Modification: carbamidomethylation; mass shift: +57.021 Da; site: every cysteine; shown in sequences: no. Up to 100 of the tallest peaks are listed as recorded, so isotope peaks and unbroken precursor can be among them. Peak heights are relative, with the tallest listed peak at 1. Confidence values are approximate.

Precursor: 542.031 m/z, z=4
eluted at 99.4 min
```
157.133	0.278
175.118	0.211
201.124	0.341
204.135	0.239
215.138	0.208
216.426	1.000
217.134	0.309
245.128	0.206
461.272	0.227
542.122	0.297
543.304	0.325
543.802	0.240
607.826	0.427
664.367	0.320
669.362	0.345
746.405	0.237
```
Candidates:
1. MDPFAIYLEERPGTGSLIR 60%
Observed mass: 2164.095 Da
Ions assigned:
mz,ion
175.118,y1
607.826,y11^2
664.367,y12^2

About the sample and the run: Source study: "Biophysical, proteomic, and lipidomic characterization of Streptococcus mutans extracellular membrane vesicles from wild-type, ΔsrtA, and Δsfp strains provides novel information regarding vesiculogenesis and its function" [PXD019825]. Source species: Streptococcus mutans serotype C. The sample: material: cytoplasmic membrane; medium: Terleckyj defined medium; genotype: srtA deletion. Peptides were produced with trypsin as the protease. Mass spectrometer used: Q Exactive HF.